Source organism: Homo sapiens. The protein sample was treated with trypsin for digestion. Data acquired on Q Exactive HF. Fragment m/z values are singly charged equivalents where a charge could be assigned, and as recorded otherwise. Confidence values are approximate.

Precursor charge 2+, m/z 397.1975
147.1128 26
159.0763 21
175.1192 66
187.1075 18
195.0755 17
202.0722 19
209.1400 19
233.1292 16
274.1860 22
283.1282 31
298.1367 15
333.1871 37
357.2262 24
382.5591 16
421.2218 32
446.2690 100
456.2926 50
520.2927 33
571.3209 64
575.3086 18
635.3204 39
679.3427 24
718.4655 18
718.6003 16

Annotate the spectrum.
175.1192 → y1
274.1860 → y2
421.2218 → y3
520.2927 → y4
635.3204 → y5
159.0763 → b2
357.2262 → y3-CH4SO
456.2926 → y4-CH4SO
571.3209 → y5-CH4SO

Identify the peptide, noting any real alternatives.
GTDVM[Oxidation]VR
Conf.: almost certain, 99%

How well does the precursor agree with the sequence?
Using the theoretical m/z of 397.1973, one obtains an error of +0.6 ppm.

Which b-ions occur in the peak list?
b2.

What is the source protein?
General transcription factor 3C polypeptide 1 (GTF3C1, Q12789), residues 325 to 331.

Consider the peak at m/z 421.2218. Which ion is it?
The peak at m/z 421.2218 comes from y3, that is, the last 3 residues (MVR), charge 1+.